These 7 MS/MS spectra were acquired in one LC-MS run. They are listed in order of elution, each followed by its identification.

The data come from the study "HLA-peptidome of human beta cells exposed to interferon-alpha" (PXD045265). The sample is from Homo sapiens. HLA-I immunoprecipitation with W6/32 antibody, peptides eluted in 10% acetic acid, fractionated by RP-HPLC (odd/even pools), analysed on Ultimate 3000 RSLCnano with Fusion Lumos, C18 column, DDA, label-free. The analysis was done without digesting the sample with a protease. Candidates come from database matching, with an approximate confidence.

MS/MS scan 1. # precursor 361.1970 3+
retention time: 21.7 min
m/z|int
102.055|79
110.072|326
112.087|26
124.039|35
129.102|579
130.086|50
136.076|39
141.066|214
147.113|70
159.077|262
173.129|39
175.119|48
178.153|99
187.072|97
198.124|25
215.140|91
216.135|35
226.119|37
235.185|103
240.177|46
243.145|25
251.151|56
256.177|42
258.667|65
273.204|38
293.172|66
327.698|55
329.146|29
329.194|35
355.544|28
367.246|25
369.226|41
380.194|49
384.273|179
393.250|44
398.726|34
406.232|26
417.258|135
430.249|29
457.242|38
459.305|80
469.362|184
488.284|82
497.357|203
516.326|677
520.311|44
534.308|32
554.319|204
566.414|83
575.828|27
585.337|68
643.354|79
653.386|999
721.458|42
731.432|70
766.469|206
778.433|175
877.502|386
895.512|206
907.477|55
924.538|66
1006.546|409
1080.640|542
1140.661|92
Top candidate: GEELHGGKRV [95%]
PTMs: none | Elemental formula: C45H76N16O15 | Bonds covered: 5 of 9 | Protein match: Vacuolar protein sorting-associated protein 35 (VPS35, Q96QK1)
Identified fragments:
m/z 459.305: y4
m/z 516.326: y5
m/z 258.667: y5++
m/z 653.386: y6
m/z 766.469: y7
m/z 895.512: y8
m/z 187.072: b2
m/z 256.177: y2-H2O
m/z 384.273: y3-H2O
m/z 877.502: y8-H2O
m/z 1006.546: y9-H2O
m/z 159.077: a2
m/z 243.145: int(GGK)
m/z 251.151: int(LH)
m/z 380.194: int(ELH)
m/z 102.055: imm. E
m/z 110.072: imm. H
m/z 112.087: imm. R-NH3

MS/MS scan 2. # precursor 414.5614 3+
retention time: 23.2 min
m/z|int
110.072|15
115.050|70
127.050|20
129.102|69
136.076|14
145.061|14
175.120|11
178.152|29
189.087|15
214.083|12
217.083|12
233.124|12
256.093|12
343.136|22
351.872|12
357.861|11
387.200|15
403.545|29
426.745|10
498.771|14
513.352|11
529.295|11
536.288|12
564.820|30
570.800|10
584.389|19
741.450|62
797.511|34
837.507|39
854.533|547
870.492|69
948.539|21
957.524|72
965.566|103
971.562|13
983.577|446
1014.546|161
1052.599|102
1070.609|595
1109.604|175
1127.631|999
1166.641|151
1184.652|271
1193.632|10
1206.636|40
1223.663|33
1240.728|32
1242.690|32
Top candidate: GGGSEGGRAPKRL [98%]
PTMs: none | Elemental formula: C50H88N20O17 | Bonds covered: 8 of 12 | Protein match: Heterogeneous nuclear ribonucleoprotein L (HNRNPL, P14866)
Identified fragments:
m/z 513.352: y4
m/z 584.389: y5
m/z 797.511: y7
m/z 854.533: y8
m/z 983.577: y9
m/z 1070.609: y10
m/z 1127.631: y11
m/z 1184.652: y12
m/z 115.050: b2
m/z 837.507: y8-NH3
m/z 965.566: y9-H2O
m/z 1052.599: y10-H2O
m/z 1166.641: y12-H2O
m/z 127.050: int(GS-H2O)
m/z 145.061: int(GS)
m/z 189.087: int(SE-CO)
m/z 217.083: int(SE)

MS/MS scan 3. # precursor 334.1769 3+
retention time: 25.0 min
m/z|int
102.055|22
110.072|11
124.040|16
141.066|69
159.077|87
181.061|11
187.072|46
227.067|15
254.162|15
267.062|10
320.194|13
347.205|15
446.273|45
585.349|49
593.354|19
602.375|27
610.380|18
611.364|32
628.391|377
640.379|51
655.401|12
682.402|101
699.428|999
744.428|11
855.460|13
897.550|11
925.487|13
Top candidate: GEDPRVTRA [99%]
PTMs: none | Elemental formula: C40H69N15O15 | Bonds covered: 5 of 8 | Protein match: Guanine nucleotide-binding protein G(s) subunit alpha isoforms short (GNAS, P63092)
Identified fragments:
m/z 347.205: y3
m/z 446.273: y4
m/z 602.375: y5
m/z 699.428: y6
m/z 187.072: b2
m/z 585.349: y5-NH3
m/z 682.402: y6-NH3
m/z 925.487: y8-H2O
m/z 159.077: a2
m/z 254.162: int(PR)
m/z 610.380: int(PRVTR)
m/z 102.055: imm. E

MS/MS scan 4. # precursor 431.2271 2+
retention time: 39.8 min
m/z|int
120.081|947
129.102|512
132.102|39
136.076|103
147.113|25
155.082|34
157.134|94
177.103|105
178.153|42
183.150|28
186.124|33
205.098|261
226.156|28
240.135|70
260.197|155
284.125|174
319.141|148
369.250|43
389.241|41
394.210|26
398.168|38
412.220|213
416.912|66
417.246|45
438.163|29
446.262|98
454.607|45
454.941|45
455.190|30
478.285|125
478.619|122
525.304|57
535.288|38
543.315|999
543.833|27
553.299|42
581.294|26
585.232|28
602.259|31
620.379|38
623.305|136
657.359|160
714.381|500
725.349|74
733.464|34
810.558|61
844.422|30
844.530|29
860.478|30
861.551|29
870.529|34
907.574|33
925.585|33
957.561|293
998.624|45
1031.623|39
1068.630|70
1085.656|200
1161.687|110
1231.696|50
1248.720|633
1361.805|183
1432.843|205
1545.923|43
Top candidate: FGNPGEKL [99%]
PTMs: none | Elemental formula: C39H60N10O12 | Bonds covered: 7 of 7 | Protein match: Probable ATP-dependent RNA helicase DDX5 (DDX5, P17844)
Identified fragments:
m/z 132.102: y1
m/z 260.197: y2
m/z 389.241: y3
m/z 446.262: y4
m/z 543.315: y5
m/z 657.359: y6
m/z 714.381: y7
m/z 205.098: b2
m/z 319.141: b3
m/z 602.259: b6
m/z 525.304: y5-H2O
m/z 585.232: b6-NH3
m/z 177.103: a2
m/z 155.082: int(PG)
m/z 284.125: int(PGE)
m/z 398.168: int(NPGE)
m/z 412.220: int(PGEK)
m/z 120.081: imm. F

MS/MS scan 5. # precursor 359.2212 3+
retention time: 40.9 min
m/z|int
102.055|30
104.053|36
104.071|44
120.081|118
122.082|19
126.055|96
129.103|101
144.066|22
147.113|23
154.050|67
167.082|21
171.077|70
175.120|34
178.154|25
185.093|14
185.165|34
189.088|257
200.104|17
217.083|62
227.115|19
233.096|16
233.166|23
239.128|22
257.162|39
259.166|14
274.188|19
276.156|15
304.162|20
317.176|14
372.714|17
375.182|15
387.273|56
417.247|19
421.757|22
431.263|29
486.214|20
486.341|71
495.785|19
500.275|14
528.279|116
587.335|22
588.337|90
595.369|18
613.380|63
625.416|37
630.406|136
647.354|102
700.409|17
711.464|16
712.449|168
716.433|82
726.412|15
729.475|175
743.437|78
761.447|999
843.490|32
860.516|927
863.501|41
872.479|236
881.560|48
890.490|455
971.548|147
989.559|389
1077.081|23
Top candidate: VLFKAQLEK [90%]
PTMs: none | Elemental formula: C51H86N12O13 | Bonds covered: 5 of 8 | Protein match: Aurora kinase A (AURKA, O14965)
Identified fragments:
m/z 147.113: y1
m/z 276.156: y2
m/z 588.337: y5
m/z 716.433: y6
m/z 863.501: y7
m/z 129.103: y1-H2O
m/z 500.275: y4-NH3
m/z 185.165: a2
m/z 102.055: imm. E
m/z 120.081: imm. F
Probable second peptide in the scan: SEMSRVIRV [z=3] - b2 217.083, y2 274.188, y3 387.273, y4 486.341, y6 729.475, y7 860.516, y8 989.559

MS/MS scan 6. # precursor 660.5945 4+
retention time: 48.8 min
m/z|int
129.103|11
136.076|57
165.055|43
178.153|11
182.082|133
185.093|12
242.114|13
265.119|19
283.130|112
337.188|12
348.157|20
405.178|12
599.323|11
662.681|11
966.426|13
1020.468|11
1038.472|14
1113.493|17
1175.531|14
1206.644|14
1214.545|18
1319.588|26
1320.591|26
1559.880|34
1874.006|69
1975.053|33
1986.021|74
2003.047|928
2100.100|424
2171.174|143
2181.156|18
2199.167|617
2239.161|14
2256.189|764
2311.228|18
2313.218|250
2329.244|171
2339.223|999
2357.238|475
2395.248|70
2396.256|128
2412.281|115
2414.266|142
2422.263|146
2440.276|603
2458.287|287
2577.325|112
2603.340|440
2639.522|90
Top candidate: SSPVLHRLRLREDENAEPVGTTY [90%]
PTMs: none | Elemental formula: C113H183N35O38 | Bonds covered: 8 of 22 | Protein match: Drebrin (DBN1, Q16643)
Identified fragments:
m/z 182.082: y1
m/z 283.130: y2
m/z 1559.880: b13
m/z 1874.006: b16
m/z 2003.047: b17
m/z 2100.100: b18
m/z 2199.167: b19
m/z 2256.189: b20
m/z 2357.238: b21
m/z 2458.287: b22
m/z 265.119: y2-H2O
m/z 1986.021: b17-NH3
m/z 2181.156: b19-H2O
m/z 2239.161: b20-NH3
m/z 2339.223: b21-H2O
m/z 2440.276: b22-H2O
m/z 1975.053: a17
m/z 2171.174: a19
m/z 2329.244: a21
m/z 185.093: int(SP)
m/z 136.076: imm. Y

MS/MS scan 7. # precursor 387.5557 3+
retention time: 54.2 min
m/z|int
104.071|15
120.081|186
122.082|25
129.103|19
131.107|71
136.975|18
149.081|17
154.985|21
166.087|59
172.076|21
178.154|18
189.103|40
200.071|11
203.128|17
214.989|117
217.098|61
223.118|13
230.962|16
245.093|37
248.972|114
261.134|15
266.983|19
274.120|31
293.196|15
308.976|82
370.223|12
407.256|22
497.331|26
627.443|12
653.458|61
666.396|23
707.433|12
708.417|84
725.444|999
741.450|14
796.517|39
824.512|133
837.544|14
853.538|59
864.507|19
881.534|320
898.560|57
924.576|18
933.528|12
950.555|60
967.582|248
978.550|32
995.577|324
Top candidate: RALRLDVGNF [98%]
PTMs: none | Elemental formula: C51H85N17O14 | Bonds covered: 5 of 9 | Protein match: Small ribosomal subunit protein eS8 (RPS8, P62241)
Identified fragments:
m/z 166.087: y1
m/z 497.331: b4
m/z 725.444: b6
m/z 824.512: b7
m/z 881.534: b8
m/z 995.577: b9
m/z 707.433: b6-H2O
m/z 708.417: b6-NH3
m/z 864.507: b8-NH3
m/z 978.550: b9-NH3
m/z 796.517: a7
m/z 853.538: a8
m/z 967.582: a9
m/z 120.081: imm. F